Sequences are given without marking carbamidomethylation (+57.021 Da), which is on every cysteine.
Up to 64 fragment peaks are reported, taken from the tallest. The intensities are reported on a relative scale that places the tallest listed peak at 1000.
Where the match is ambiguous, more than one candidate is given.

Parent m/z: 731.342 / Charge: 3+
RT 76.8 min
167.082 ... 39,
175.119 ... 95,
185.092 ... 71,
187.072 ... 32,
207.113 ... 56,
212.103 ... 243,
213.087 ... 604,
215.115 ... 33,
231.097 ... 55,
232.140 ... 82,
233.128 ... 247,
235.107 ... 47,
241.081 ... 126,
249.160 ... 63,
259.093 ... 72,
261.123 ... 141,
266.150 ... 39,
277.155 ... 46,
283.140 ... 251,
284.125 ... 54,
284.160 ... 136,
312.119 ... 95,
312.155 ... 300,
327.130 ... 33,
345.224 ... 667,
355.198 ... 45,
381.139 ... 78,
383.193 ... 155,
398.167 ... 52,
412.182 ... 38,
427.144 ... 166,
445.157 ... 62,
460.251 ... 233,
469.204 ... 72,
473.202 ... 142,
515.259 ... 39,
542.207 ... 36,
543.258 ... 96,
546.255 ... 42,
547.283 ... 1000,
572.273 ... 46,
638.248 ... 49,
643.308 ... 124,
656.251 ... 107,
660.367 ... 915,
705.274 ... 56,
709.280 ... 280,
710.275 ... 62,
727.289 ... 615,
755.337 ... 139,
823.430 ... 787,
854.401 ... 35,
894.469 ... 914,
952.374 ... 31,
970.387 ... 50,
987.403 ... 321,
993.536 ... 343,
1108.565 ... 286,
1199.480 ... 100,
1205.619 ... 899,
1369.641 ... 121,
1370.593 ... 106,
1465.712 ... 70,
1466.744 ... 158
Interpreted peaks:
y1	175.119
internal DP-CO	185.092
internal AD	187.072
internal AY-CO	207.113
internal PN	212.103
internal DP	213.087
y2-NH3	215.115
a2	231.097
y2	232.140
internal PY-CO	233.128
internal AY	235.107
b2-H2O	241.081
internal YL-CO	249.160
b2	259.093
internal PY	261.123
internal YL	277.155
internal PNA	283.140
internal ADP	284.125
b3-H2O	312.119
internal PDV	312.155
internal DPN	327.130
y3	345.224
internal PDVA	383.193
internal ADPN	398.167
b4-H2O	427.144
b4	445.157
y4	460.251
internal PYPD	473.202
b5	542.207
internal PNAPY	543.258
internal PDVAY	546.255
y5	547.283
internal PYPDV	572.273
internal PYPDVA	643.308
b6	656.251
y6	660.367
b7-H2O	709.280
b7	727.289
y7	823.430
y8	894.469
b9-NH3	970.387
b9	987.403
y9	993.536
y10	1108.565
b11	1199.480
y11	1205.619
Leading candidate: EEADPNAPYPDVAYLSDLGR
Certainty: 0.99
Also possible: none found
Modified residues: none | Theoretical neutral mass: 2191.0069 Da | Intensity explained: 89% | Cleavages seen: 16 of 19 | From protein: Glutamine synthetase (SMACR_05987, A0A8S8ZW67) | Protein positions: 271-290 | Taxon: Sordaria macrospora | Precursor neutral mass: 2191.004 Da

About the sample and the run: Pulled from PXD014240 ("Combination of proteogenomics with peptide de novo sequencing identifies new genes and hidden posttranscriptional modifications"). Species of origin: Sordaria macrospora. Experimental condition: strain: R19027 (wild type); genotype: wild type; genome: PRJNA391581; material: mycelium; time: 7 days; medium: BMM liquid medium; method: trypsin digestion, pH 8. The digest was prepared with trypsin.